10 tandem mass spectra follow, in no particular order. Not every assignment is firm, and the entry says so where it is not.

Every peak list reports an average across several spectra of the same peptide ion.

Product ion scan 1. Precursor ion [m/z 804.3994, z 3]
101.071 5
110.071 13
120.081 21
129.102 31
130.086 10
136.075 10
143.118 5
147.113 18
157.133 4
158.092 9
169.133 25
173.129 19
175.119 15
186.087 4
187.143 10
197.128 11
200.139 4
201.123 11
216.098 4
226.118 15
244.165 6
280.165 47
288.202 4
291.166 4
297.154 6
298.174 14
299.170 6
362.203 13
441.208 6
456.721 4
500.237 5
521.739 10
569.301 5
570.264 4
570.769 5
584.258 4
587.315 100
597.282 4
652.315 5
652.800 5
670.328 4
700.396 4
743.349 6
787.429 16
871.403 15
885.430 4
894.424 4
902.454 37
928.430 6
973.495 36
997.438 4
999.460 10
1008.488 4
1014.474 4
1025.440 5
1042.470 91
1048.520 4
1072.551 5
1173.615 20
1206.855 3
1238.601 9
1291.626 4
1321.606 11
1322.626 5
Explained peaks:
147.113 → y1 +K
291.166 → y3 +GS
362.203 → y4 +A
587.315 → y6 +PQ
700.396 → y7 +I
787.429 → y8 +S
902.454 → y9 +N[+0.9840]
973.495 → y10 +A
1072.551 → y11 +V
1173.615 → y12 +T
743.349 → b6
871.403 → b7 +Q
928.430 → b8 +G
1042.470 → b9 +N
521.739 → b9^2
570.264 → b10^2 +P
1238.601 → b11 +V
670.328 → b12^2 +T
129.102 → y1-18
130.086 → y1-17
569.301 → y6-18
885.430 → y9-17
441.208 → b4-18
1025.440 → b9-17
1321.606 → b12-18
1322.626 → b12-17
1014.474 → a9
158.092 → internal QG-28
169.133 → internal PV-28
173.129 → internal TV-28
186.087 → internal QG
197.128 → internal PV
201.123 → internal TV
216.098 → internal AGS
226.118 → internal PQ
280.165 → internal PVT-18
297.154 → internal PQA
298.174 → internal PVT
101.071 → imm(Q)
110.071 → imm(H)
120.081 → imm(F)
570.769 → b10^2 isotope
Proposed peptide: [+42.0106]-SQ[+0.9840]TVHFQGNPVTVAN[+0.9840]SIPQAGSK (0.90); or [+42.0106]-SQTVHFQGN[+0.9840]PVTVAN[+0.9840]SIPQAGSK (0.05)
The fragments leave the site open.
PTMs: acetylation on the N-terminus, deamidation on Q2 and deamidation on N15
Order taken from the database: S1-F6, P18-Q19, G21-S22

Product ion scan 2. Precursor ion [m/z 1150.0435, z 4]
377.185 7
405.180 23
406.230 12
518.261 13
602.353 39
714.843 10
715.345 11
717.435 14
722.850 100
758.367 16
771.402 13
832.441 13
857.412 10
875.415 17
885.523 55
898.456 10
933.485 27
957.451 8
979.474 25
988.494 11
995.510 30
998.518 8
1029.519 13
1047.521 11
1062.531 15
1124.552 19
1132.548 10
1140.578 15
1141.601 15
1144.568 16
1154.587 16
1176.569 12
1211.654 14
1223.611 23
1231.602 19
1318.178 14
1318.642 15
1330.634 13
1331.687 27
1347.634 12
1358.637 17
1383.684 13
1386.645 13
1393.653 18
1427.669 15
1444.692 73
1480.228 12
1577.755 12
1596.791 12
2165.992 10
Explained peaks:
406.230 → y4
602.353 → y6 +PV
832.441 → y8 +TE
933.485 → y9 +T
1062.531 → y10 +E
1176.569 → y11 +N
1347.634 → y13 +GN
1444.692 → y14 +P
722.850 → y14^2
758.367 → y15^2 +A
405.180 → b4
518.261 → b5 +L
875.415 → b8 +EDL
988.494 → b9 +I
1596.791 → b14
1386.645 → b26^2
1330.634 → y13-17
1427.669 → y14-17
857.412 → b8-18
377.185 → a4
Proposed peptide: SAM[+15.9949]VLEDLIGQFLYGSKGDDNKN[+0.9840]SGDAPAAAPGNNETTEPVGTTK (0.45); or SAM[+15.9949]VLEDLIGQFLYGSKGDDN[+0.9840]KNSGDAPAAAPGNNETTEPVGTTK (0.45)
The fragments leave the site open.

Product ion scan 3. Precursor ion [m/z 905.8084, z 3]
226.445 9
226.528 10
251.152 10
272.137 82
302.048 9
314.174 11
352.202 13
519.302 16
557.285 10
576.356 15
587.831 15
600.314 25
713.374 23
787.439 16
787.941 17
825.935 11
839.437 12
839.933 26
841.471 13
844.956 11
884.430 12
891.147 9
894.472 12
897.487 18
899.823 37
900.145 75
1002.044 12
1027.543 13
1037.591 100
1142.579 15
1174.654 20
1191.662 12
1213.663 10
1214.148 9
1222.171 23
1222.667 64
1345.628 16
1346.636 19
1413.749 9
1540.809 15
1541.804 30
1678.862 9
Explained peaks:
557.285 → y5
713.374 → y7 +GV
841.471 → y8 +K
1037.591 → y10 +PV
519.302 → y10^2
1174.654 → y11 +H
587.831 → y11^2
787.439 → y15^2
844.956 → y16^2 +N[+0.9840]
1222.667 → y23^2
272.137 → b2 +RN[+0.9840]
1027.543 → b9
1142.579 → b10 +N[+0.9840]
600.314 → b11^2 +G
1413.749 → b13 +TL
1541.804 → b14 +Q
1678.862 → b15 +H
839.933 → b15^2
1002.044 → b18^2 +PVK
1213.663 → y23-18^2
1214.148 → y23-17^2
899.823 → parent-18^3
900.145 → parent-17^3
787.941 → y15^2 isotope
Proposed peptide: RN[+0.9840]MINVALNN[+0.9840]GTLQHPVKGVHTGSR (0.55); or RNMINVALN[+0.9840]N[+0.9840]GTLQHPVKGVHTGSR (0.30); or other (0.15)
The fragments leave the site open.

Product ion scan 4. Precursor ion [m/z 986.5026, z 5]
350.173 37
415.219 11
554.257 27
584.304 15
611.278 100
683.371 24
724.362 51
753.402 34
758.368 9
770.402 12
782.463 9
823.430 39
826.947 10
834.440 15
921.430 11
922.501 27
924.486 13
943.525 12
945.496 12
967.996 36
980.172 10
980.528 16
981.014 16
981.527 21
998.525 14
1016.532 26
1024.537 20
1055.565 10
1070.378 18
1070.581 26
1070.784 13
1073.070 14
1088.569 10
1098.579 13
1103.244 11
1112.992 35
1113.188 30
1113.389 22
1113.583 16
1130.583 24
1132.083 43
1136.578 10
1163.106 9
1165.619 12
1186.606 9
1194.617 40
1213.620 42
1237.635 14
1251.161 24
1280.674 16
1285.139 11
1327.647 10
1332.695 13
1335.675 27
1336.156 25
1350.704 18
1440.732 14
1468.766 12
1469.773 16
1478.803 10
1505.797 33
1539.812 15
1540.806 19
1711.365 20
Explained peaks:
554.257 → y4
611.278 → y5 +G
724.362 → y6 +L
922.501 → y8 +VV
1165.619 → y11 +GSV
1505.797 → y14 +PKD
753.402 → y14^2
415.219 → b4
1136.578 → b10
1237.635 → b11 +T
1350.704 → b12 +L
1478.803 → b13 +K
945.496 → b17^2
981.014 → b18^2 +A
1016.532 → b19^2 +A
1073.070 → b20^2 +L
1130.583 → b21^2 +D
1194.617 → b22^2 +Q
1251.161 → b23^2 +L
834.440 → b23^3
1332.695 → b24^2 +Y
1440.732 → b26^2 +SQ[+0.9840]
998.525 → b27^3 +L
1540.806 → b28^2 +S
584.304 → internal PKDGSV
981.527 → b18^2 isotope
Proposed peptide: SDVLFNFNKATLKPEGQAALDQLYSQ[+0.9840]LSN[+0.9840]LDPKDGSVVVLGYTDR (0.98)
PTMs: deamidation on Q26 and deamidation on N29
Order taken from the database: S1-L4, F5-A10, P14-Q17, S25-Q26, N29-D31, P32-D34, G35-V37, Y42-R45

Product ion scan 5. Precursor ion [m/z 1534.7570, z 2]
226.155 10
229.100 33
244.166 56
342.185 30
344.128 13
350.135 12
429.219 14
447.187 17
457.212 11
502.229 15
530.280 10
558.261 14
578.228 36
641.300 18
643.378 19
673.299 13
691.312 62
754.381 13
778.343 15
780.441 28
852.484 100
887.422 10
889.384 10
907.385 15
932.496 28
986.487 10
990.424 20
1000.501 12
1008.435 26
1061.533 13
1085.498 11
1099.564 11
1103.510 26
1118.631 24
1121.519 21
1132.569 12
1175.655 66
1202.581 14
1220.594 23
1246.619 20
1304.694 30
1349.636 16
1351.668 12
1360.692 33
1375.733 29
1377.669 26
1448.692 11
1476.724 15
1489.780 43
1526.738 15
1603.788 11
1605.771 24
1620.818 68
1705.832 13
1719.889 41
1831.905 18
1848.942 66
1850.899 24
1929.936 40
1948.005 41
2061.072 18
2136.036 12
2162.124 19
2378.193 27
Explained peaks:
244.166 → y2 +PK
643.378 → y6
780.441 → y7 +H
1118.631 → y10 +PQL
1175.655 → y11 +G
1304.694 → y12 +E
1375.733 → y13 +A
1489.780 → y14 +N
1620.818 → y15 +M
1719.889 → y16 +V
1848.942 → y17 +E
1948.005 → y18 +V
2061.072 → y19 +L
2162.124 → y20 +T
2378.193 → y22 +SE
350.135 → b3 +SFD
447.187 → b4 +P
578.228 → b5 +M
691.312 → b6 +I
778.343 → b7 +S
907.385 → b8 +E
1008.435 → b9 +T
1121.519 → b10 +L
1220.594 → b11 +V
1349.636 → b12 +E
1448.692 → b13 +V
226.155 → y2-18
1603.788 → y15-17
1831.905 → y17-17
1351.668 → y25-17^2
673.299 → b6-18
889.384 → b8-18
990.424 → b9-18
1103.510 → b10-18
1202.581 → b11-18
229.100 → internal PM
342.185 → internal PMI
344.128 → internal DPM
429.219 → internal PMIS
457.212 → internal DPMI
558.261 → internal PMISE
Proposed peptide: SFDPMISETLVEVMNAEGPQLHTNAIPK (0.99)
PTMs: none
Order taken from the database: S1-D3, P19-L21, T23-I26, P27-K28

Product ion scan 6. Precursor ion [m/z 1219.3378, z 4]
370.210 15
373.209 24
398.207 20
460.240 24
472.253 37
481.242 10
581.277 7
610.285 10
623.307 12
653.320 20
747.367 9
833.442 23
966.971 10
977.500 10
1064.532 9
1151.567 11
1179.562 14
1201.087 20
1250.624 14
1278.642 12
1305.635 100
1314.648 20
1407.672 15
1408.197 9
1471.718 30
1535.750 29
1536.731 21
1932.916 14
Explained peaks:
373.209 → y3 +PEK
460.240 → y4 +S
623.307 → y5 +Y
833.442 → y7 +PI
977.500 → y9 +GS
1064.532 → y10 +S
1151.567 → y11 +S
1305.635 → y13 +PG
653.320 → y13^2
1932.916 → y20
966.971 → y20^2
472.253 → b4
747.367 → b7 +STS
1179.562 → b11
1278.642 → b12 +V
1535.750 → b14 +AW
1201.087 → b24^2
1250.624 → b25^2 +V
1314.648 → b26^2 +Q
1407.672 → b27^2 +W
1471.718 → b28^2 +Q
581.277 → b11-18^2
398.207 → internal PSGGV
1408.197 → b27^2 isotope
1536.731 → b14 isotope
Proposed peptide: RISN[+0.9840]STSPTSFVAWGGGAGTTHLNVQWQPSGGVTEPGSSGSPIYSPEK (0.90)
PTMs: deamidation on N4
Order taken from the database: R1-N4, S5-S7, P8-F11, A13-W14, G15-N24, P29-E35, P36-G37, G40-S41, P42-I43, P46-K48

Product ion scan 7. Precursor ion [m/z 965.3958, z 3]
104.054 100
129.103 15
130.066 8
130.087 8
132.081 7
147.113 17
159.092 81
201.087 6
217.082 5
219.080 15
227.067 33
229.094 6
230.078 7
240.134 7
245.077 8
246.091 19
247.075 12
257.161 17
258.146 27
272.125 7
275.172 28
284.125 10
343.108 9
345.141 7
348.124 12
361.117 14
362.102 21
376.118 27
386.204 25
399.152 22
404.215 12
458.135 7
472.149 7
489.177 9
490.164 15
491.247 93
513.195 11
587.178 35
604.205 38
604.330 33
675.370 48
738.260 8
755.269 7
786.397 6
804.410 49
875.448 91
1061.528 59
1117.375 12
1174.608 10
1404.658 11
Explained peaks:
147.113 → y1 +K
275.172 → y2 +Q
404.215 → y3 +E
491.247 → y4 +S
604.330 → y5 +L
675.370 → y6 +A
804.410 → y7 +E
875.448 → y8 +A
1061.528 → y9 +W
1174.608 → y10 +L
1404.658 → y12 +DD
245.077 → b2 +[+42.0106]-SD
376.118 → b3 +M
490.164 → b4 +N
604.205 → b5 +N
129.103 → y1-18
130.087 → y1-17
257.161 → y2-18
258.146 → y2-17
386.204 → y3-18
786.397 → y7-18
227.067 → b2-18
472.149 → b4-18
587.178 → b5-17
755.269 → b7-17
217.082 → a2
348.124 → a3
201.087 → internal AE
219.080 → internal DM-28
229.094 → internal NN
230.078 → internal DN
246.091 → internal MN
247.075 → internal DM
272.125 → internal AEA
284.125 → internal PAD
345.141 → internal SEQ
361.117 → internal DMN
362.102 → internal MDD
399.152 → internal PADD
513.195 → internal PADDN
104.054 → imm(M)
159.092 → imm(W)
Proposed peptide: [+42.0106]-SDMNNPADDNN[+0.9840]GAMDDLWAEALSEQK (0.50); or [+42.0106]-SDMNNPADDN[+0.9840]NGAMDDLWAEALSEQK (0.45)
The fragments leave the site open.

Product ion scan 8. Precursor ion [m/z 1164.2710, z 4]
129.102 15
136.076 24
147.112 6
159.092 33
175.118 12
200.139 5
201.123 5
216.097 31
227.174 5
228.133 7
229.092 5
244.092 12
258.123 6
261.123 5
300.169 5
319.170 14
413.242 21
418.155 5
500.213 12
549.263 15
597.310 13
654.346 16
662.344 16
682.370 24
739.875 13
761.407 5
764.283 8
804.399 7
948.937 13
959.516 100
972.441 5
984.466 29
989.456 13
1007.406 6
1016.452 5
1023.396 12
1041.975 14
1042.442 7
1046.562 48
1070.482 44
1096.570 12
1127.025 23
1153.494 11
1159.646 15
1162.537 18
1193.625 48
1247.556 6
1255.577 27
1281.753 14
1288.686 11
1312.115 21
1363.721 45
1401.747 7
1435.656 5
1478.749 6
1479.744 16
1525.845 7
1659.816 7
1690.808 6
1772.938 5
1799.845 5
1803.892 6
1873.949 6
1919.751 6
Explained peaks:
175.118 → y1 +R
319.170 → y3 +SG
549.263 → y5 +TE
662.344 → y6 +I
761.407 → y7 +V
959.516 → y9 +PT
1096.570 → y10 +H
1193.625 → y11 +P
597.310 → y11^2
1363.721 → y13 +GL
682.370 → y13^2
1478.749 → y14 +N[+0.9840]
739.875 → y14^2
804.399 → y15^2 +E
948.937 → y17^2 +C[+57.0215]E
984.466 → y18^2 +A
1041.975 → y19^2 +D
1070.482 → y20^2 +G
1127.025 → y21^2 +I
1162.537 → y22^2 +A
1255.577 → y23^2 +W
1312.115 → y24^2 +I
216.097 → b2 +SQ
418.155 → b4 +SD
764.283 → b7 +C[+57.0215]SV
1288.686 → y12-18
1023.396 → b9-18
200.139 → internal NI-28
201.123 → internal TV
227.174 → internal II
228.133 → internal NI
244.092 → internal GDA
258.123 → internal WA
300.169 → internal IW
136.076 → imm(Y)
159.092 → imm(W)
Proposed peptide: SQSDC[+57.0215]SVNYGLN[+0.9840]EYAN[+0.9840]NIIWAIGDAC[+57.0215]EEN[+0.9840]GLPHPTVITESGR (0.25); or SQSDC[+57.0215]SVNYGLN[+0.9840]EYANN[+0.9840]IIWAIGDAC[+57.0215]EEN[+0.9840]GLPHPTVITESGR (0.20); or SQSDC[+57.0215]SVNYGLNEYAN[+0.9840]N[+0.9840]IIWAIGDAC[+57.0215]EEN[+0.9840]GLPHPTVITESGR (0.20); or SQSDC[+57.0215]SVN[+0.9840]YGLN[+0.9840]EYANNIIWAIGDAC[+57.0215]EEN[+0.9840]GLPHPTVITESGR (0.15); or other (0.20)
The fragments leave the site open.

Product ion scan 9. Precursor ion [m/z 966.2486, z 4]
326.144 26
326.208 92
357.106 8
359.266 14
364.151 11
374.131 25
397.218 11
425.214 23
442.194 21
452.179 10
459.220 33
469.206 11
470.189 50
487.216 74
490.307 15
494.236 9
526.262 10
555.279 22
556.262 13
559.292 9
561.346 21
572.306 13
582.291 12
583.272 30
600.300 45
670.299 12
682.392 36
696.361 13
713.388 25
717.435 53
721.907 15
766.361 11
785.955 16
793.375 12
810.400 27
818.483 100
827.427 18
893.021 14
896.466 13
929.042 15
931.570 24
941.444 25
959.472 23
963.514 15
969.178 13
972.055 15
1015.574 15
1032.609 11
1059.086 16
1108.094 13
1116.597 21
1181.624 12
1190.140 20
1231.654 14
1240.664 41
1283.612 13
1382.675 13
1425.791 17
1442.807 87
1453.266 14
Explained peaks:
359.266 → y3 +VLK
490.307 → y4 +M
561.346 → y5 +A
717.435 → y7 +GV
818.483 → y8 +T
931.570 → y9 +L
1032.609 → y10 +T
1442.807 → y15
721.907 → y15^2
785.955 → y16^2 +K
893.021 → y18^2 +TL
972.055 → y20^2 +SA
1015.574 → y21^2 +S
1059.086 → y22^2 +S
1116.597 → y23^2 +D
1190.140 → y24^2 +F
1240.664 → y25^2 +T
374.131 → b4
487.216 → b5 +I
600.300 → b6 +I
713.388 → b7 +L
827.427 → b8 +N
1283.612 → b12
1382.675 → b13 +V
1425.791 → y15-17
1108.094 → y23-17^2
1181.624 → y24-17^2
1231.654 → y25-18^2
357.106 → b4-17
469.206 → b5-18
470.189 → b5-17
582.291 → b6-18
583.272 → b6-17
696.361 → b7-17
810.400 → b8-17
941.444 → b9-17
459.220 → a5
572.306 → a6
326.144 → internal PNN
364.151 → internal TFD
425.214 → internal PNNV
526.262 → internal PNNVT
Proposed peptide: SGDNIILNMPNNVTFDSSSATLKPAGANTLTGVAMVLK (0.99)
PTMs: none
Order taken from the database: S1-N4, M9-N12, S19-A20, T21-L22, P24-N28, G32-V33, V36-K38

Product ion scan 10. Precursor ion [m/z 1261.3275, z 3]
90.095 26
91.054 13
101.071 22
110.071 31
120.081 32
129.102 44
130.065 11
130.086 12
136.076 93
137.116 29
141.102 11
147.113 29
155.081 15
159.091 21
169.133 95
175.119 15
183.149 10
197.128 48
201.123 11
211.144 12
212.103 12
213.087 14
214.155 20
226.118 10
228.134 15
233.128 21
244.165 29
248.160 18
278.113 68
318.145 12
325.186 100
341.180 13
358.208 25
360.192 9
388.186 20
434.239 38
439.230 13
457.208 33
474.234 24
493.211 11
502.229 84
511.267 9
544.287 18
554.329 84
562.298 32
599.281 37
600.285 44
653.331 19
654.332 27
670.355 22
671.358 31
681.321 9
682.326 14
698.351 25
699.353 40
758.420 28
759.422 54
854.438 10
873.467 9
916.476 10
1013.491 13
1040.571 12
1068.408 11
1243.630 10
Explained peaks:
147.113 → y1 +K
244.165 → y2 +P
358.208 → y3 +N
554.329 → y5 +PV
1040.571 → y10
916.476 → b9
129.102 → y1-18
130.086 → y1-17
341.180 → y3-17
318.145 → internal GPY
360.192 → internal PYV
101.071 → imm(Q)
136.076 → imm(Y)
Proposed peptide: SKTIATENAPAAIGPYVQGVDLGN[+0.9840]M[+15.9949]IITSGQIPVNPK (0.55); or other (0.45)

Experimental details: Derived from Escherichia coli. Method used for fragmentation: HCD.